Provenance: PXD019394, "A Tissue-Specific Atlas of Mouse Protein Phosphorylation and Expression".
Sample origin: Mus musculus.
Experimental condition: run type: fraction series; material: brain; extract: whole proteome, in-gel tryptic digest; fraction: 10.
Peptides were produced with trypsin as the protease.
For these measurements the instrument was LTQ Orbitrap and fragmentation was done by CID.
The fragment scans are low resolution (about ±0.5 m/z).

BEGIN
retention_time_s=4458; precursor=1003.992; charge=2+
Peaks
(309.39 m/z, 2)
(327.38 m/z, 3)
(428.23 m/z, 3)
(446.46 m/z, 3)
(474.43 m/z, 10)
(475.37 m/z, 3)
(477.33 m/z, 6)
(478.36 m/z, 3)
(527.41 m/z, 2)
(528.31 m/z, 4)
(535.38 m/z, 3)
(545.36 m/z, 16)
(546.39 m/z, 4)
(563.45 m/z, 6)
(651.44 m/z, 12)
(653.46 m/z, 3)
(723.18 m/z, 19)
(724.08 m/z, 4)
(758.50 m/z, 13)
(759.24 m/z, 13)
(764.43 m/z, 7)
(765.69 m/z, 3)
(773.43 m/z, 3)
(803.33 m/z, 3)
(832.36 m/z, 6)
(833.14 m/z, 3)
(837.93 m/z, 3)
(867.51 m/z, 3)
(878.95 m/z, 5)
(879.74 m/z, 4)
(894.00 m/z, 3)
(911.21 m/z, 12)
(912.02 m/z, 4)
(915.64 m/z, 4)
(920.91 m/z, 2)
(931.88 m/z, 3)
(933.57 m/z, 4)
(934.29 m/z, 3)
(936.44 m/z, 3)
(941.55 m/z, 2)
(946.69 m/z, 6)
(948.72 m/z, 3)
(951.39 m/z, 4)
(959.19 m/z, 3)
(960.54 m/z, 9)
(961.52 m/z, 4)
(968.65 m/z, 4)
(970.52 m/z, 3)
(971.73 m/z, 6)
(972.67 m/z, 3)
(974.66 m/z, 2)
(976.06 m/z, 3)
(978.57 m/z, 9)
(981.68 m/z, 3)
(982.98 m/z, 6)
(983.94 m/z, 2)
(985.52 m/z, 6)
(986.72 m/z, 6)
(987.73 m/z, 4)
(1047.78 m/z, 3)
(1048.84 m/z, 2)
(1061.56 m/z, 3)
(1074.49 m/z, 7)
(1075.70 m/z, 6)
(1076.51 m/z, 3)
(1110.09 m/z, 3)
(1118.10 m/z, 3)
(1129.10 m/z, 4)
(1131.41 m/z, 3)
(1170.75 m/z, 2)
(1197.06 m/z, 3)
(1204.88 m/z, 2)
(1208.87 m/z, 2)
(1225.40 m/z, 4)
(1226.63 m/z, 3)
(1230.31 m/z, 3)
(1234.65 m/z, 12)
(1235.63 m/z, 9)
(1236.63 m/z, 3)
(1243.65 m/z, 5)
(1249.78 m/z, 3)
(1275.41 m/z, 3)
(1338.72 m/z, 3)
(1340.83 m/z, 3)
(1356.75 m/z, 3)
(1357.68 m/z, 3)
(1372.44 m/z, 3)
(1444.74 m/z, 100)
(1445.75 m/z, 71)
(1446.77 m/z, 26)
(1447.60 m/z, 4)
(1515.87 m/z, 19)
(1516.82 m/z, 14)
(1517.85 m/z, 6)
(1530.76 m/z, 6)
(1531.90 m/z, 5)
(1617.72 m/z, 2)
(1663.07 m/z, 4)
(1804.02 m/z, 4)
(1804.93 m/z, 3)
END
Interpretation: SVSAFAPIC[+57.0215]NPVLC[+71.0371]SWGK
Chance of being right: 90%
Theoretical neutral mass: 2005.9754 Da
Bonds covered: 10 of 17
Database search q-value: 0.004
Source protein: S-formylglutathione hydrolase (Esd, Q9R0P3)
Position in protein: 168-185
Stretches of unproven order: S1-V2, A4-F5, P7-I8, P11-V12, S15-K18
Ion assignments: y(12) 1444.74, y(12) 13C 1445.75, y(13) 1515.87, y(12)^2+ 723.18, b(6)-18 545.36, y(13) 13C 1516.82, y(13)^2+ 758.50, y(16)^2+ 911.21, y(10) 1234.65, y(5) 651.44, b(5)-18 474.43, y(10) 13C 1235.63, y(8) 960.54, y(6) 764.43, y(4) 477.33, b(6) 563.45, b(14) 1530.76, b(14) 13C 1531.90, b(12) 1243.65, y(8) 13C 961.52, b(6)-18 13C 546.39, b(9) 933.57, b(13) 1356.75, b(4)-18 327.38, b(13) 13C 1357.68, b(13)-18 1338.72, b(8) 773.43, b(5)-18 13C 475.37, y(15)^2+ 867.51, a(6) 535.38